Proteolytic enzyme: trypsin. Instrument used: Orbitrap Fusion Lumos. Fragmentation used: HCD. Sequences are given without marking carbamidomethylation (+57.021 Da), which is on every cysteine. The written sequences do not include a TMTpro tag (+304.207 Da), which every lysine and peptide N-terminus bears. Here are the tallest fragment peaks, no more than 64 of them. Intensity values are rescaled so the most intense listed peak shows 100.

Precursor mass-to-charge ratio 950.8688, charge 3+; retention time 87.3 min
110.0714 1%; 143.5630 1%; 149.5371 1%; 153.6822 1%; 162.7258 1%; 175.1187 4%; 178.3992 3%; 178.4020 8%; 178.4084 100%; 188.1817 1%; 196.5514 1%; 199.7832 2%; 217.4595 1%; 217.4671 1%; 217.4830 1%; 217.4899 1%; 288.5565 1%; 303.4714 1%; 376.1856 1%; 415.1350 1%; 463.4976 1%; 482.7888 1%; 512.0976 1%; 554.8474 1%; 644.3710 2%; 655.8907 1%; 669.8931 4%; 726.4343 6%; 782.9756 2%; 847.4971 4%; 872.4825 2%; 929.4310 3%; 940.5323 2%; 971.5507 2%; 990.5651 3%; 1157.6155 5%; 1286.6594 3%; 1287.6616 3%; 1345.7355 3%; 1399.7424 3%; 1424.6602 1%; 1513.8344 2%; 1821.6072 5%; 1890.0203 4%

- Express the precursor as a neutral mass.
  The expression (m/z − 1.00728) × 3 evaluates to 2849.585 Da.

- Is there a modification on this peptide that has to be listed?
  No reportable modification.

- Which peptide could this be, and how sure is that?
  IKEETEIIEGEVVEIQIDR
Match probability: 0.99

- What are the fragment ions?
  y1: 175.1187
b4++: 554.8474
y5: 644.3710
b6++: 669.8931
b7++: 726.4343
b8++: 782.9756
b9++: 847.4971
y7: 872.4825
b11++: 940.5323
y8: 971.5507
y10: 1157.6155
y11: 1286.6594
y11 isotope: 1287.6616
y12: 1399.7424

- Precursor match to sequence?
  Calculation gives m/z 950.8700, hence an error of -1.3 ppm.

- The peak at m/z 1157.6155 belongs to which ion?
  For m/z 1157.6155, the assignment is y10: the last 10 residues (GEVVEIQIDR), charge 1+.

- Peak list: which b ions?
  b4, b6, b7, b8, b9 and b11.